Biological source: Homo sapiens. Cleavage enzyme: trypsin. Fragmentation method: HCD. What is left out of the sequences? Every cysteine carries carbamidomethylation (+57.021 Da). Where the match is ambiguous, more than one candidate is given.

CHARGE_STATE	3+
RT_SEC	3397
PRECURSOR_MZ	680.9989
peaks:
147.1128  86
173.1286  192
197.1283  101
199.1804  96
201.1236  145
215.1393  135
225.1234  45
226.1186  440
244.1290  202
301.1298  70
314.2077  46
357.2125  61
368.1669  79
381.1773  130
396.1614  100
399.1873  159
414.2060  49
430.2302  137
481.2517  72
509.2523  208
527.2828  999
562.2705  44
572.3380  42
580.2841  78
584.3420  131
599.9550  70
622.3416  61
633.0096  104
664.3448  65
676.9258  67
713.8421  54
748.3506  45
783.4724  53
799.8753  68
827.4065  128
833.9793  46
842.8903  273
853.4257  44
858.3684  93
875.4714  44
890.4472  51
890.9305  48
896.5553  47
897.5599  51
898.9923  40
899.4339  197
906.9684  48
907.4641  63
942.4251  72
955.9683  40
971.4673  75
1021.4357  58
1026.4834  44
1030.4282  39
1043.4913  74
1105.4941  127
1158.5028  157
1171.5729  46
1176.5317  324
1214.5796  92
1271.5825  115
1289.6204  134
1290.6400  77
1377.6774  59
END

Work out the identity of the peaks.
147.1128,y1
430.2302,y4
527.2828,y5
664.3448,y6
827.4065,y7
414.2060,y7^2+
942.4251,y8
1105.4941,y9
1176.5317,y10
1289.6204,y11
713.8421,y12^2+
842.8903,y15^2+
899.4339,y16^2+
599.9550,y16^3+
955.9683,y17^2+
244.1290,b2
357.2125,b3
1214.5796,b11
226.1186,b2-H2O
173.1286,int. LS-CO
201.1236,int. LS
301.1298,int. YH
314.2077,int. LLS
381.1773,int. PPAD
396.1614,int. SGNH

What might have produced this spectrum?
[Carbamyl]-SLLSGNHIAYDYHPPADK
Assignment confidence: 0.99